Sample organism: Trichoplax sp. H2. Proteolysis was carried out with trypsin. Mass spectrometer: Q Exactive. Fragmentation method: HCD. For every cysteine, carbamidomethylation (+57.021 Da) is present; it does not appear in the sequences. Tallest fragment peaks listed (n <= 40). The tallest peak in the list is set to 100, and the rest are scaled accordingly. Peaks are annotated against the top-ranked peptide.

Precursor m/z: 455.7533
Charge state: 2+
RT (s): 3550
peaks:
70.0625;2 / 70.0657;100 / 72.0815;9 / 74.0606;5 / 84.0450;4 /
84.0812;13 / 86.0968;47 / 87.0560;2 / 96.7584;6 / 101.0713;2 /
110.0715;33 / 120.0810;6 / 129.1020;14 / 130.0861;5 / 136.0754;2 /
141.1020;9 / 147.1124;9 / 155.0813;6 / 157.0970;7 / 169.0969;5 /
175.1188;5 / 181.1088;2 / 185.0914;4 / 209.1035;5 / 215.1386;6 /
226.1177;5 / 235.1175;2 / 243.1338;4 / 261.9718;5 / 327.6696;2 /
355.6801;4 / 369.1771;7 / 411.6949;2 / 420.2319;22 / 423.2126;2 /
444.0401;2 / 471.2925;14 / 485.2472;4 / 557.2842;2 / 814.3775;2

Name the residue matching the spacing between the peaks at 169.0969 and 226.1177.
The observed gap, 57.0208, agrees with the residue mass of glycine (G), 57.0215.

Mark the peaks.
147.1124	y1+
471.2925	y4+
420.2319	y8++
169.0969	b2+
226.1177	b3+
129.1020	y1-H2O+
130.0861	y1-NH3+
141.1020	a2+
155.0813	internal-PG
157.0970	internal-GV
369.1771	internal-PGVD
70.0657	imm P
72.0815	imm V
84.0450	imm Q-NH3
84.0812	imm K-NH3
101.0713	imm Q

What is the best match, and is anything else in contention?
APGVDPQVK, confident, 98%

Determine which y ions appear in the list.
y1, y4 and y8.

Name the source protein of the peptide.
CCR4-NOT transcription complex subunit 2 (TRIADDRAFT_51117, B3SC17, Trichoplax adhaerens), residues 133 to 141.